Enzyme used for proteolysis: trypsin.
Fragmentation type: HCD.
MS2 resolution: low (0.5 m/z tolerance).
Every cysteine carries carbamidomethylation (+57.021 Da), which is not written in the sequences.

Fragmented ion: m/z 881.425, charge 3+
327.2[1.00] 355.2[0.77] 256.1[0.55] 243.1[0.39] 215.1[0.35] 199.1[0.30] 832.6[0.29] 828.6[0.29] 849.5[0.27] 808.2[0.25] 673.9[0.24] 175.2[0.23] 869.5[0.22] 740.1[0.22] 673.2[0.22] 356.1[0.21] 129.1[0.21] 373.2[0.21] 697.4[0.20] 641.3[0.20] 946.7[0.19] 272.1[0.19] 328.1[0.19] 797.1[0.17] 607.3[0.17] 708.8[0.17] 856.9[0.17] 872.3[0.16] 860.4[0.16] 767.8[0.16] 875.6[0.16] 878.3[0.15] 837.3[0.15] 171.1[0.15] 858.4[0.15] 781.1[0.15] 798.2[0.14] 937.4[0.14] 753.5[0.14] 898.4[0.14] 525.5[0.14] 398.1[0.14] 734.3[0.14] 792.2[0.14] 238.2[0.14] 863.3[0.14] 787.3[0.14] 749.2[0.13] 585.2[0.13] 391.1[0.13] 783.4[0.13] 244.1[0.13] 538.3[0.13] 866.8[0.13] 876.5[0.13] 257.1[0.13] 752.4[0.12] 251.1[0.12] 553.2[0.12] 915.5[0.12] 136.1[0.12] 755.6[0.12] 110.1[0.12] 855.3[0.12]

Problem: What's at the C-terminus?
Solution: Arginine, written R.

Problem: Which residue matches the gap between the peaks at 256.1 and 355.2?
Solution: The observed gap, 99.1, agrees with the residue mass of valine (V), 99.1.

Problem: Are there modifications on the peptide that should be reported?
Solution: None.

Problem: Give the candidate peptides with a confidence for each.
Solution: {"PTGVPTPTSVLSCPSYEEVMHTPR": "99%"}

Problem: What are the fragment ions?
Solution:
175.2,y1
272.1,y2
373.2,y3
641.3,y5
869.5,y7
753.5,y12 2+
797.1,y13 2+
946.7,y16 2+
199.1,b2
256.1,b3
355.2,b4
553.2,b6
171.1,a2
327.2,a4
937.4,b10 or y16-H2O 2+
875.6,parent-H2O 3+
110.1,imm. H
136.1,imm. Y